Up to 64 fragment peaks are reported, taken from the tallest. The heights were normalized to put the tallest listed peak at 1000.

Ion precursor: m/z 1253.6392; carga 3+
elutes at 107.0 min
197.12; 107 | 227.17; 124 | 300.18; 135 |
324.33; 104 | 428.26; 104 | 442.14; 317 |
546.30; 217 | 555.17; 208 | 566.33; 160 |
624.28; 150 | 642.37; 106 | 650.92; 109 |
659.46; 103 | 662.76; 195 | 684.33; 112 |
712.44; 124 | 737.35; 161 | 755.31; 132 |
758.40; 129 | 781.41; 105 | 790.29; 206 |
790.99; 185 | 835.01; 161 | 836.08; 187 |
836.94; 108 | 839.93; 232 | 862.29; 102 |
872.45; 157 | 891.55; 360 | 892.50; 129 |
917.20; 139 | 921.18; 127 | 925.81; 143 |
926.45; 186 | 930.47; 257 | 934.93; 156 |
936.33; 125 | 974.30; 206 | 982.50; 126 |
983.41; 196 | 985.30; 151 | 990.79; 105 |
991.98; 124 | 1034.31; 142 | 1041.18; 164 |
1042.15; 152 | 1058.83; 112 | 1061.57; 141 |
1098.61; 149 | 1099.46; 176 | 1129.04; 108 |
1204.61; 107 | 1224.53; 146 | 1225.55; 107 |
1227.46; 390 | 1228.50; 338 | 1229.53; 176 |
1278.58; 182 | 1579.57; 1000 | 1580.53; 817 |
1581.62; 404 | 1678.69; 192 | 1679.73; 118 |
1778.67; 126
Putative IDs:
* GM[+15.9949]EEAKPILLEPVMNLSIVVPEEYMGDVIGDINK (99%)
Modified residues: oxidation on M2; Error: +2.4 ppm; Matched intensity: 53%; From protein: Translation elongation factor G (HMPREF0389_01086, D6GQW0); Position in protein: 558-591; Observed mass: 3757.896 Da; Residues whose order the peaks leave open: G1-I8, M14-N15, P21-E23, G26-D27, G30-K34
Fragment assignments: 546.30 y5; 642.37 y6-NH3; 659.46 y6; 662.76 b12²⁺; 712.44 b13²⁺; 758.40 y7; 790.29 y14²⁺; 835.01 b15²⁺; 839.93 y15²⁺; 872.45 b8; 891.55 b16²⁺; 930.47 y9; 934.93 b17²⁺; 982.50 b18-H2O²⁺; 985.30 b9; 991.98 b18²⁺; 1041.18 b19²⁺; 1061.57 y10; 1098.61 b10; 1224.53 y11; 1225.55 y11 M+1; 1227.46 b11; 1228.50 b11 M+1; 1579.57 y14; 1580.53 y14 M+1; 1678.69 y15; 1679.73 y15 M+1

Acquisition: Taxonomy: Filifactor alocis. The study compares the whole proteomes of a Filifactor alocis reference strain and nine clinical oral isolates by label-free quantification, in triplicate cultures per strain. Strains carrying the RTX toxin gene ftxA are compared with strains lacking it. Conditions of this sample: material: cells; medium: fastidious anaerobe agar; time: 3 days; extract: tryptic digest (PreOmics iST). The digesting enzyme was trypsin. MS2 spectra: HCD, acquired on Orbitrap Fusion. Fragment masses are of low resolution, good to about 0.5 m/z.